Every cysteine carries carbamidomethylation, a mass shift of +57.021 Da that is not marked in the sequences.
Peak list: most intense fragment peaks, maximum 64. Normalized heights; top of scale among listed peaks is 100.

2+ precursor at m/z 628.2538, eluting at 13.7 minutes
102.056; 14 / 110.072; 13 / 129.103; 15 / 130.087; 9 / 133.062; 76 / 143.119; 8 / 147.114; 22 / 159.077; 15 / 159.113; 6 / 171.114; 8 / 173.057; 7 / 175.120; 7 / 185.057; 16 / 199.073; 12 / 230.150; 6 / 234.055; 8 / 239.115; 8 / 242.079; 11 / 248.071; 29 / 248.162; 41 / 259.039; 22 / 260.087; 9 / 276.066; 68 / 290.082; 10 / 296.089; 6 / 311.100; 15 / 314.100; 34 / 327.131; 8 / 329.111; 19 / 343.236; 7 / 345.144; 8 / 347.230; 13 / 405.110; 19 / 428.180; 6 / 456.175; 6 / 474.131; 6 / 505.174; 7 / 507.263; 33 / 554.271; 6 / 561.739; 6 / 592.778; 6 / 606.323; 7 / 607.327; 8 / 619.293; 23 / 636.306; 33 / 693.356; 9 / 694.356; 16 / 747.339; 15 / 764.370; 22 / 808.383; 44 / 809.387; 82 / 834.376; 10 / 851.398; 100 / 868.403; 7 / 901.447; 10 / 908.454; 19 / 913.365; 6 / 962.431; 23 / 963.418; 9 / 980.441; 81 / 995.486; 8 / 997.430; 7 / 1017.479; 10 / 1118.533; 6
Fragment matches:
- y7, 851.398
- y8, 980.441
- b2, 276.066
- y2, 248.162
- y4, 507.263
- y5, 636.306
- a2, 248.071
- y8-H2O, 962.431
- y6, 764.370
- y1, 147.114
- b3, 405.110
- y6-NH3, 747.339
- y1-H2O, 129.103
- Imm-E, 102.056
- y3, 347.230
- internal-CE, 290.082
- y7-NH3, 834.376
- y8-NH3, 963.418
- y1-NH3, 130.087
- internal-ESQ-H2O, 327.131
- internal-ESQ, 345.144
- internal-CESQ, 505.174
- y2-H2O, 230.150
- b4-H2O, 474.131
- y9-H2O++, 561.739
Putative IDs:
  DCESQECVTK 0.99
Modifications: only the fixed ones
Mass error: +5.9 ppm
Observed mass: 1254.493 Da
Peptide ends: one end was not made by the enzyme

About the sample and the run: Recorded for this sample: run type: standard; material: synthetic tryptic peptide pool. MS/MS on Orbitrap Fusion ETD, fragmentation by HCD. Material: synthetic peptides.